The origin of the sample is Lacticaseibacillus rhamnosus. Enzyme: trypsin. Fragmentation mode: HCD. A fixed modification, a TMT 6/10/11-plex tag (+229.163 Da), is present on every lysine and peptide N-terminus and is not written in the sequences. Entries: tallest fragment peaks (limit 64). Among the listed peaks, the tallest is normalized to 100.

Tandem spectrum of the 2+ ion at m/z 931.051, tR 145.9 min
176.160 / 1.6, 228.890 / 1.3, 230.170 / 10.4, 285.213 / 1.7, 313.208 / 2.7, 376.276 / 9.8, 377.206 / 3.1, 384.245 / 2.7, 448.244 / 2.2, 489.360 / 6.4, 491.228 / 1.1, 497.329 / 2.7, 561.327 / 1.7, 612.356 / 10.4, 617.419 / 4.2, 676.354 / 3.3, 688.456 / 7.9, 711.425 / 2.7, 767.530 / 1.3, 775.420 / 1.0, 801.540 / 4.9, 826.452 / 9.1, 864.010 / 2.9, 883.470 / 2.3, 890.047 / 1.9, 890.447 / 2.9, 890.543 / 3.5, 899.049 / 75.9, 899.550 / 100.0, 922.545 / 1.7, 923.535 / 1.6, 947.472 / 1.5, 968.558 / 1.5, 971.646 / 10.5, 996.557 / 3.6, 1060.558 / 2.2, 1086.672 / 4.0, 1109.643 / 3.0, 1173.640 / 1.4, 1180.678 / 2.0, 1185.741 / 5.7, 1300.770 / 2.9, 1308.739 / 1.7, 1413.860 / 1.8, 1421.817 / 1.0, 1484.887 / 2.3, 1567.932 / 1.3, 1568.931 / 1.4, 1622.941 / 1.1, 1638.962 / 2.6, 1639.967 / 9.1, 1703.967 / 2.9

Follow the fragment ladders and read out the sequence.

Precursor m/z = 931.051, charge = 2+, neutral mass = 1860.087 Da.

y series read C-terminus first; origin at water plus a proton (19.018):
y1 376.276: +357.258 = K(+229.16)
y2 489.360: +113.084 = L/I
y3 617.419: +128.059 = Q
y4 688.456: +71.037 = A
y5 801.540: +113.084 = L/I
y7 971.646: +170.106 = a gap that could be A + V, or G + L/I
y8 1086.672: +115.026 = D
y9 1185.741: +99.069 = V
y10 1300.770: +115.029 = D
y11 1413.860: +113.090 = L/I
y12 1484.887: +71.027 = A
The gap from the last y ion to the whole peptide (MH+) is 376.21, which corresponds to M(+15.99) with the terminal +229.16

b series from the N-terminal end, starting value H+ (1.007):
b1 377.206: +376.199 = M(+15.99) with the terminal +229.16
b2 448.244: +71.038 = A
b3 561.327: +113.083 = L/I
b4 676.354: +115.027 = D
b5 775.420: +99.066 = V
b6 890.447: +115.027 = D
b7 947.472: +57.025 = G
b8 1060.558: +113.086 = L/I
b9 1173.640: +113.082 = L/I

Assigned peptide M(ox)ALDVDGIIAQLK, theoretical mass 1860.080 Da. The masses do not tell L from I, so that choice is not read from the ladders.

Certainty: almost certain, 99%
Fragment annotation:
376.276,y1
489.360,y2
617.419,y3
688.456,y4
801.540,y5
971.646,y7
1086.672,y8
1185.741,y9
1300.770,y10
1413.860,y11
1484.887,y12
377.206,b1
448.244,b2
561.327,b3
676.354,b4
775.420,b5
890.447,b6
947.472,b7
1060.558,b8
1173.640,b9
384.245,b2-64
497.329,b3-64
612.356,b4-64
711.425,b5-64
826.452,b6-64
883.470,b7-64
996.557,b8-64
1109.643,b9-64
1180.678,b10-64
1308.739,b11-64
1421.817,b12-64
899.049,precursor-64^2+
230.170,intact tag
899.550,precursor-64^2+ M+1